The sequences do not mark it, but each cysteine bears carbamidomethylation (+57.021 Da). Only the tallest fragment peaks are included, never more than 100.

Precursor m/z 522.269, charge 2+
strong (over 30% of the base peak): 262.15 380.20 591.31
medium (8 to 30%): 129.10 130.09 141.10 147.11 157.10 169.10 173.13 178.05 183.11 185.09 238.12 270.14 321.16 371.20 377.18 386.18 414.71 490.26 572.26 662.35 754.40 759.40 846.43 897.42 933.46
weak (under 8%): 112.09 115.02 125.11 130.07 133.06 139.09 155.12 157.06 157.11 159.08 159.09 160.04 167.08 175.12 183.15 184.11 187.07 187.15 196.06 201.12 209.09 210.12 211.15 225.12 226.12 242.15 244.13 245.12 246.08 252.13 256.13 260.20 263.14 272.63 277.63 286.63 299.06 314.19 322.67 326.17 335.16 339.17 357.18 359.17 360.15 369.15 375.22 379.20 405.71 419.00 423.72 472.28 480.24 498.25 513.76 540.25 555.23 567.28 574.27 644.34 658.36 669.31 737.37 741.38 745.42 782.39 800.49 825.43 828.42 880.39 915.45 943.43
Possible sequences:
  RNDWPLDK, probability 0.99
Mods: none | Calculated mass: 1042.5196 Da | Share of listed intensity explained: 21% | Bond coverage: 5 of 7 | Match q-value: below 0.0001 | Neutral mass: 1042.523 Da
Ion assignments:
147.11 → y1 +K
375.22 → y3 +LD
472.28 → y4 +P
658.36 → y5 +W
386.18 → b3 +RND
572.26 → b4 +W
286.63 → b4(2+)
669.31 → b5 +P
335.16 → b5(2+)
782.39 → b6 +L
897.42 → b7 +D
129.10 → y1-H2O
130.09 → y1-NH3
244.13 → y2-H2O
245.12 → y2-NH3
369.15 → b3-NH3
555.23 → b4-NH3
277.63 → b4-H2O(2+)
880.39 → b7-NH3
754.40 → a6
513.76 → p-NH3(2+)
112.09 → imm. R-NH3
159.09 → imm. W

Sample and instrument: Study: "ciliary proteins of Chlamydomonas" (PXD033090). organism=Chlamydomonas reinhardtii. Experimental condition: strain: 21gr (CC-1690, mt+); genotype: wild type; material: cilia. Enzymatic digestion was performed using trypsin. Instrument = Q Exactive HF; fragmentation = HCD.